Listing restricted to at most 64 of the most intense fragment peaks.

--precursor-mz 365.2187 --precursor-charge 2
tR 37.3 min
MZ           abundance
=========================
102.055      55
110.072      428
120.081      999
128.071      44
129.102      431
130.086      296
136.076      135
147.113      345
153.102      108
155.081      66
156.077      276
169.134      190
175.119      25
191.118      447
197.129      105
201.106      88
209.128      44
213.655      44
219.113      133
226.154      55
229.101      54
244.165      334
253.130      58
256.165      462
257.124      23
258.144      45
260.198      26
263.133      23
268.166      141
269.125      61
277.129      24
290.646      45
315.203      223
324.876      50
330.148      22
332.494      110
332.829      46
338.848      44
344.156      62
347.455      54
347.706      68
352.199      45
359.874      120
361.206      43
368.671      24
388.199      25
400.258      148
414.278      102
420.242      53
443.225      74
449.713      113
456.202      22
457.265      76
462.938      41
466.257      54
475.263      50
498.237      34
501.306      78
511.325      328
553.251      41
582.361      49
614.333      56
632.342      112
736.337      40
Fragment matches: 147.11 is y(1) | 244.17 is y(2) | 315.20 is y(3) | 511.33 is y(5) | 256.17 is y(5)^2 | 582.36 is y(6) | 219.11 is b(2) | 129.10 is y(1)-H2O | 130.09 is y(1)-NH3 | 226.15 is y(2)-H2O | 191.12 is a(2) | 169.13 is int. PV-CO | 197.13 is int. PV | 268.17 is int. APV | 120.08 is Imm-F
Peptide candidates:
1. FAPVAPK (99%)
Mods: none
Formula: C36H56N8O8
Calculated monoisotopic mass: 728.4221 Da
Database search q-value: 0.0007
Source protein: Zyxin (Zyx, Q62523)

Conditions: The sample under study is from Mus musculus. Experimental condition: strain: C57BL/10J; extract: SDS lysate, MED FASP LysC and trypsin digest. Digested with trypsin. MS/MS on Q Exactive HF, fragmentation by HCD.